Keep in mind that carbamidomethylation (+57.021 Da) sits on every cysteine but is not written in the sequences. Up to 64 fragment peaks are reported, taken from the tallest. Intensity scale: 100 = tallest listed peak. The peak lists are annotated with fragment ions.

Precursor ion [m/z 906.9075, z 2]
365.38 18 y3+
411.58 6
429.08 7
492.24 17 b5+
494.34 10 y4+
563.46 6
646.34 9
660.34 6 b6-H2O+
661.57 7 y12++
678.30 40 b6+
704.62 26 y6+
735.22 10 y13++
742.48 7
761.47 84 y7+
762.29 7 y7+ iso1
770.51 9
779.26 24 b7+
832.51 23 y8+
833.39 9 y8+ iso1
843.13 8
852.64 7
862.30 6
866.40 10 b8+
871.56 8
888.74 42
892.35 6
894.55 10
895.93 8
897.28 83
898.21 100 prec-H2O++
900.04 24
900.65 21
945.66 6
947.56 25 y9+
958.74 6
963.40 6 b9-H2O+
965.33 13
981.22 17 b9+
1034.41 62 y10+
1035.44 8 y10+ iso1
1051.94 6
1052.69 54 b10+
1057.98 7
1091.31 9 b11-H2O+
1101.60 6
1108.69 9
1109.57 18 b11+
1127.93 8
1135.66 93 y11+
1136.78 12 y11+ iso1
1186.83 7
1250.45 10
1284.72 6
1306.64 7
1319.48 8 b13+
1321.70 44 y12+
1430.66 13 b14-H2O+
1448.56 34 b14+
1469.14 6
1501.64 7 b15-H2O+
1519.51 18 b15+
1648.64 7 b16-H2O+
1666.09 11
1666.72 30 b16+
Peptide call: DGGDFWTSDAGPLEAFK
How sure: 0.99
Molecular formula: C82H113N19O28
Calculated mass: 1811.8002 Da
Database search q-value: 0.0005
Measured neutral mass: 1811.800 Da

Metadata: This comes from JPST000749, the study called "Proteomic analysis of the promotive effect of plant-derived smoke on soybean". The study uses proteomics to examine how plant-derived smoke promotes the growth of soybean. Conditions of this sample: organism: Glycine max (soybean). The enzyme used for digestion was trypsin. Run on LTQ Orbitrap. Fragment m/z values are accurate only to about 0.5.